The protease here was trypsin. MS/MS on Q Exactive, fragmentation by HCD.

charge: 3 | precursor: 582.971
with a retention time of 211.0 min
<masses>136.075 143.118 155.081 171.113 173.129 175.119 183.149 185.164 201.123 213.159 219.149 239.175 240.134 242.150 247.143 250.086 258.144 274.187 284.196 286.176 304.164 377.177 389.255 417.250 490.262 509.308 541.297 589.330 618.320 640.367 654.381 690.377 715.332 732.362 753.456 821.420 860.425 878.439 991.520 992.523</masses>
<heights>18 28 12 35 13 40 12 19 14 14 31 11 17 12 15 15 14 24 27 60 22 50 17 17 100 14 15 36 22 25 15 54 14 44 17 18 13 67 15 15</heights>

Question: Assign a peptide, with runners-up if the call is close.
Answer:
  VFGIIQDELNQLSDR [99%]

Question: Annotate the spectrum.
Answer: 175.12 y1; 219.15 a2; 247.14 b2; 304.16 b3; 377.18 y3; 389.26 a4; 417.25 b4; 490.26 y4; 618.32 y5; 715.33 y6-NH3; 732.36 y6
Probably mixed in: VALVEAGIIGMTVSEVR [z=3] - 171.11 b2; 274.19 y2; 284.20 b3; 589.33 y5; 640.37 b7; 690.38 y6; 821.42 y7; 878.44 y8; 991.52 y9